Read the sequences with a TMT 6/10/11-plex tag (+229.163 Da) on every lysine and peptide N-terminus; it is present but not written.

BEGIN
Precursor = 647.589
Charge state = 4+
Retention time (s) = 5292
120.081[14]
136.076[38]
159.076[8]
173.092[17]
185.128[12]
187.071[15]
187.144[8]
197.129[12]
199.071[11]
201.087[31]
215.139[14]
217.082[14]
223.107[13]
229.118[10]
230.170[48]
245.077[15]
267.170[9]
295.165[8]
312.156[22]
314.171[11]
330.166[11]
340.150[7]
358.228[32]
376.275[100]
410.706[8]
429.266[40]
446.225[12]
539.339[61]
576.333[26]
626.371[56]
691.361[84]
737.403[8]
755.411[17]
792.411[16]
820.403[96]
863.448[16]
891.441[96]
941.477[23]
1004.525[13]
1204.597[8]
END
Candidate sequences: {"QAFDEAIAELDTLGEESYK": "99%"}
Formula: C109[13C]8H181N23[15N]2O40
Monoisotopic mass: 2586.3107 Da
Explained intensity: 95%
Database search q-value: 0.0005
Order not shown by the fragments: A8-E9, L10-L13, G14-E15
Peak assignments: 376.275 (y1), 539.339 (y2), 626.371 (y3), 755.411 (y4), 941.477 (y6), 358.228 (b1), 429.266 (b2), 576.333 (b3), 691.361 (b4), 820.403 (b5), 891.441 (b6), 1004.525 (b7), 1204.597 (b9), 737.403 (y4-18), 792.411 (a5), 863.448 (a6), 159.076 (int. GE-28), 173.092 (int. EA-28), 185.128 (int. AI), 187.071 (int. GE), 187.144 (int. TL-28), 197.129 (int. TL-18), 199.071 (int. DT-18), 201.087 (int. EA), 215.139 (int. TL), 217.082 (int. DT), 229.118 (int. LD), 245.077 (int. DE), 312.156 (int. LDT-18), 314.171 (int. EAI), 330.166 (int. LDT), 120.081 (F immonium), 136.076 (Y immonium), 230.170 (intact tag)

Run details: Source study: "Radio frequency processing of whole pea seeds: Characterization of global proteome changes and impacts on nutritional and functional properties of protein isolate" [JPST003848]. Material from Lathyrus oleraceus subsp. oleraceus was analysed. The sample: material: seed protein isolate. Protein digestion was performed with trypsin. Spectra from Q Exactive, fragmentation method HCD.